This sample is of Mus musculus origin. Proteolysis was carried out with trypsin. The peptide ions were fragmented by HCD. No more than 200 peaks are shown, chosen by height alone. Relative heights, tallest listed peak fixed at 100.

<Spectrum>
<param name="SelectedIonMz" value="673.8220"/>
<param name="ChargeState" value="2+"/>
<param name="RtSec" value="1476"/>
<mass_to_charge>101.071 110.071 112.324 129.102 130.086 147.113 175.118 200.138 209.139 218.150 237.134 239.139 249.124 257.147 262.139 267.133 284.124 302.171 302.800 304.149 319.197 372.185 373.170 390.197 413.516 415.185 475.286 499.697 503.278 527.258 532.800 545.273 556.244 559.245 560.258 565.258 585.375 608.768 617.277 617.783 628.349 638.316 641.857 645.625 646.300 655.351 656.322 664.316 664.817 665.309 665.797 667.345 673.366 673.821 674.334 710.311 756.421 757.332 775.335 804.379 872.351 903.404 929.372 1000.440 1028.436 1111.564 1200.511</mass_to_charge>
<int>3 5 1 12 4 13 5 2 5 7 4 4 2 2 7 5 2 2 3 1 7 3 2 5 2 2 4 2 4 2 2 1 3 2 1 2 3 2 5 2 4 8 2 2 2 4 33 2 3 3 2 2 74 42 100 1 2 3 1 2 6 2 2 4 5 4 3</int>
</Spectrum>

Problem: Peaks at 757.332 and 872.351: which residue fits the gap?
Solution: A residue mass of 115.027, that of aspartate (D), matches the observed gap of 115.019.

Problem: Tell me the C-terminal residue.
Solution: K, lysine.

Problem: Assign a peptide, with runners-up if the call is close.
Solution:
- LPC[Carbamidomethyl]RDDDGVTAK (99%)

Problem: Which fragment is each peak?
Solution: y1 147.11; y2 218.15; y3 319.20; y5 475.29; y11++ 617.28; b6 757.33; b7 872.35; b8 929.37; b9 1028.44; b10++ 565.26; b11 1200.51; y1-H2O 129.10; y1-NH3 130.09; y2-H2O 200.14; y3-NH3 302.17; y11-NH3++ 608.77; b10-H2O++ 556.24; p-H2O++ 664.82; p-NH3++ 665.31; p++ 673.82; DGVT internal 373.17; y11++ isotope 617.78

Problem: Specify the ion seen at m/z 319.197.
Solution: m/z 319.197 is labelled y3, which refers to the last 3 residues (TAK), charge 1+.

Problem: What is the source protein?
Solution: ARF GTPase-activating protein GIT1 (Git1, Q68FF6), residues 120 to 131.